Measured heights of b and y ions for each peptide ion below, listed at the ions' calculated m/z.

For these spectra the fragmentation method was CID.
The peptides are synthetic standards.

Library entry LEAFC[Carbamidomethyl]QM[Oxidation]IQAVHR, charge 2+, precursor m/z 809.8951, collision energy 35
243.13 4 b2
312.18 43 y2
314.17 13 b3
411.25 39 y3
482.28 65 y4
499.76 4 y8 2+
579.78 26 y9 2+
610.34 78 y5
621.27 26 b5
653.31 57 y10 2+
688.83 100 y11 2+
722.84 4 b12 2+
723.43 48 y6
749.33 13 b6
753.35 26 y12 2+
870.46 30 y7
896.36 13 b7
998.52 39 y8
1009.45 17 b8
1137.51 17 b9
1158.55 43 y9
1208.54 17 b10
1305.62 9 y10
1307.61 30 b11
1376.66 9 y11
1444.67 30 b12

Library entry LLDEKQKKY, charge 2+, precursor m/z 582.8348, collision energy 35
227.18 5 b2
310.18 10 y2
342.20 7 b3
347.72 1 y5 2+
412.24 6 y6 2+
438.27 4 y3
469.75 23 y7 2+
471.24 6 b4
492.30 100 b8 2+
526.29 9 y8 2+
566.33 15 y4
599.34 4 b5
694.42 6 y5
727.40 9 b6
823.47 8 y6
855.49 18 b7
938.49 16 y7

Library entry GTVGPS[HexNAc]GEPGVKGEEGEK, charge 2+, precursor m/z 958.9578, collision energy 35
315.17 1 b4
333.18 5 y3
462.22 11 y4
591.26 1 y5
608.30 2 y12 2+
648.28 23 y6
702.33 2 b6
753.35 1 y13 2+
759.35 1 b7
776.38 17 y7
792.87 11 b15 2+
801.88 5 y14 2+
830.39 31 y15 2+
875.45 2 y8
879.92 12 y16 2+
888.39 2 b8
930.45 1 y17 2+
932.47 9 y9
1029.52 100 y10
1141.54 2 b11
1158.56 3 y11
1215.59 9 y12
1269.63 3 b12
1455.70 4 b14
1584.74 7 b15
1602.75 3 y14
1659.77 2 y15
1770.80 1 b17

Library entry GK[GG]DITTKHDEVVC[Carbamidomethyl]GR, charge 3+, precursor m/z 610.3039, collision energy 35
232.14 1 y2
264.64 1 b4 2+
295.66 1 y5 2+
300.17 10 b2
392.17 10 y3
415.19 11 b3
486.22 31 y8 2+
491.24 26 y4
498.27 6 b8 2+
528.28 9 b4
550.27 10 y9 2+
555.78 27 b9 2+
590.31 24 y5
600.79 13 y10 2+
620.30 5 b10 2+
629.33 5 b5
651.32 30 y11 2+
669.84 21 b11 2+
707.86 42 y12 2+
719.35 35 y6
730.37 5 b6
765.37 100 y13 2+
799.39 3 b13 2+
827.90 2 b14 2+
834.38 32 y7
858.47 10 b7
886.44 2 y14 2+
971.44 19 y8

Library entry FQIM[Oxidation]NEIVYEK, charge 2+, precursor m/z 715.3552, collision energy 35
276.13 36 b2
389.22 8 b3
439.22 42 y3
521.25 1 y8 2+
536.25 7 b4
538.29 25 y4
641.82 5 y10 2+
650.30 3 b5
651.37 16 y5
779.34 5 b6
780.41 8 y6
892.42 10 b7
894.46 27 y7
991.49 23 b8
1041.49 47 y8
1154.58 100 y9
1282.63 2 y10
1283.60 7 b10

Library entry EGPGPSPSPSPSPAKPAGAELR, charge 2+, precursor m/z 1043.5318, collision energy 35
417.25 1 y3
488.28 1 y4
545.30 5 y5
597.34 2 y12 2+
616.34 3 y6
689.38 10 y14 2+
709.32 3 b8
713.39 69 y7
781.42 26 y16 2+
841.49 9 y8
873.46 21 y18 2+
893.40 4 b10
901.97 6 y19 2+
912.53 2 y9
950.50 100 y20 2+
979.01 87 y21 2+
1009.58 23 y10
1077.48 4 b12
1096.61 2 y11
1193.66 29 y12
1245.57 5 b14
1280.70 4 y13
1373.67 13 b15
1377.75 36 y14
1464.78 3 y15
1541.76 2 b17
1561.83 23 y16
1648.87 2 y17
1669.82 2 b19
1745.92 1 y18
1798.86 5 b20
1802.94 2 y19
1911.94 3 b21

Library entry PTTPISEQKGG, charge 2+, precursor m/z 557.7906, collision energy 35
199.11 5 b2
261.16 4 y3
300.16 10 b3
359.69 2 y7 2+
389.21 9 y4
408.22 8 y8 2+
458.74 16 y9 2+
491.76 5 b9 2+
509.26 7 y10 2+
510.29 17 b5
518.26 15 y5
520.27 16 b10 2+
597.32 8 b6
605.29 25 y6
718.37 10 y7
726.37 10 b7
815.43 100 y8
854.43 10 b8
916.47 42 y9
982.52 2 b9
1017.52 7 y10

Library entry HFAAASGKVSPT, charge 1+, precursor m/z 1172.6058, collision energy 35
427.21 3 b4
498.25 8 b5
531.31 1 y5
585.28 8 b6
588.34 3 y6
642.30 7 b7
675.37 6 y7
746.40 4 y8
770.39 29 b8
817.44 6 y9
869.46 44 b9
888.48 11 y10
956.49 100 b10
1035.55 10 y11
1053.55 8 b11

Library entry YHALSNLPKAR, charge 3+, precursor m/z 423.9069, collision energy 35
175.12 4 y1
187.63 1 y3 2+
236.16 4 y4 2+
246.16 1 y2
301.13 28 b2
343.67 2 b6 2+
349.72 3 y6 2+
372.17 6 b3
374.25 5 y3
393.24 8 y7 2+
400.21 3 b7 2+
449.78 12 y8 2+
471.30 20 y4
485.25 100 b4
512.78 2 b9 2+
548.30 2 b10 2+
553.83 11 y10 2+
572.28 1 b5
584.39 4 y5
686.33 4 b6
785.46 2 y7
799.41 1 b7

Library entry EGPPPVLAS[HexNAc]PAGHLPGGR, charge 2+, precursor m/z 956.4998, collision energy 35
289.16 1 y3
381.18 1 b4
386.21 64 y4
478.23 1 b5
499.30 16 y5
576.29 1 y10 2+
577.30 4 b6
636.36 7 y6
668.35 1 y12 2+
690.38 13 b7
693.38 9 y7
761.42 100 b8
763.90 2 b14 2+
764.42 4 y8
812.42 4 b15 2+
814.94 9 y15 2+
840.93 1 b16 2+
861.47 52 y9
863.47 96 y16 2+
891.98 41 y17 2+
1151.58 23 y10
1219.62 1 b11
1222.62 28 y11
1335.70 15 y12
1413.70 3 b13
1434.77 2 y13
1526.78 21 b14
1531.82 5 y14
1623.84 1 b15
1628.88 4 y15

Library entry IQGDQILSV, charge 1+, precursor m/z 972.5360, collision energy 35
414.20 24 b4
431.29 1 y4
542.26 15 b5
559.34 7 y5
655.34 63 b6
731.39 7 y7
768.43 100 b7
855.46 50 b8
859.45 3 y8